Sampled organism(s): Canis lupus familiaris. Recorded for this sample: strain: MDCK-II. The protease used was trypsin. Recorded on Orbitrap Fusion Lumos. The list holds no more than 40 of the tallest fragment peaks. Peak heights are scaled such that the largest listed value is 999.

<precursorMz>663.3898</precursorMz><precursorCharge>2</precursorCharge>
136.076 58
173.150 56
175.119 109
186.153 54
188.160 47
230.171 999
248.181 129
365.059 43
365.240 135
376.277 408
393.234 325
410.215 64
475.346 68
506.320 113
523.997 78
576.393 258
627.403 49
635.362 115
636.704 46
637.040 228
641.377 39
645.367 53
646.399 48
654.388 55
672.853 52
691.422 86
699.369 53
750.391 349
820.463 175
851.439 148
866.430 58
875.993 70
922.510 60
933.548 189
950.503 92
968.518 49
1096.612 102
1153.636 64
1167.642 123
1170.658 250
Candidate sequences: {"[+229.1629]-YIEDTVK[+229.1629]": "99%"}
Molecular formula: C55[13C]8H102N10[15N]2O18 | Calculated monoisotopic mass: 1324.7644 Da | Error: +0.5 ppm | Explained intensity: 66%
Labelled peaks: 376.277 = y1 | 475.346 = y2 | 576.393 = y3 | 691.422 = y4 | 820.463 = y5 | 933.548 = y6 | 393.234 = b1 | 506.320 = b2 | 635.362 = b3 | 750.391 = b4 | 851.439 = b5 | 950.503 = b6 | 365.240 = a1 | 922.510 = a6 | 654.388 = parent-H2O(2+) | 136.076 = Y immonium | 230.171 = cleaved tag